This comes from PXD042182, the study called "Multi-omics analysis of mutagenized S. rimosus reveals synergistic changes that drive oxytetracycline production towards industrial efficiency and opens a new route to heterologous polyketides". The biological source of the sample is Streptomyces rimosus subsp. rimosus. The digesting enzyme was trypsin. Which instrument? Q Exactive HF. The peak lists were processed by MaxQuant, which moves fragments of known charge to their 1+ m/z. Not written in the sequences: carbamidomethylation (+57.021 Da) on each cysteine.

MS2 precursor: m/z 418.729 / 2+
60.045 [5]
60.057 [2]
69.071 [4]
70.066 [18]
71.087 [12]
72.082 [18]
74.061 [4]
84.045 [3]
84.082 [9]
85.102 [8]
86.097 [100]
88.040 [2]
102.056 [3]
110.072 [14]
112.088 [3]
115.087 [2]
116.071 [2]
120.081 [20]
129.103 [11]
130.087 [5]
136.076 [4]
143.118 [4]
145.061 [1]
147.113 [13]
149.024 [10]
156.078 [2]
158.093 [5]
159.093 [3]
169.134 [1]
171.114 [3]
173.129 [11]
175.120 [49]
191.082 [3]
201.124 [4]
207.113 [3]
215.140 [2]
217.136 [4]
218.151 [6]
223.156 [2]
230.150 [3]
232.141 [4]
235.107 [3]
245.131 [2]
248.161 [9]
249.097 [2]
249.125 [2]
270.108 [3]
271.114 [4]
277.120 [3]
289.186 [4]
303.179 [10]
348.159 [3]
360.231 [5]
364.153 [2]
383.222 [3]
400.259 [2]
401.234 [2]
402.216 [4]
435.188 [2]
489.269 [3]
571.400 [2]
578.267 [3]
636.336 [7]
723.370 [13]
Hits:
1) ISFEAAAK (almost certain)
Modified residues: none
Calculated monoisotopic mass: 835.4440 Da
Share of listed intensity explained: 47%
Bonds covered: 6 of 7
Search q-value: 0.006
Taxon: Streptomyces rimosus
Residues whose order the peaks leave open: E4-A5
Labelled peaks: 60.045 [immonium S]; 84.045 [immonium E-H2O]; 84.082 [immonium K-NH3]; 86.097 [immonium L/I]; 102.056 [immonium E]; 120.081 [immonium F]; 129.103 [y1-H2O]; 130.087 [y1-NH3]; 147.113 [y1]; 173.129 [a2]; 201.124 [b2]; 218.151 [y2]; 289.186 [y3]; 348.159 [internal FEA]; 364.153 [internal SFE]; 435.188 [internal SFEA]; 489.269 [y5]; 636.336 [y6]; 723.370 [y7]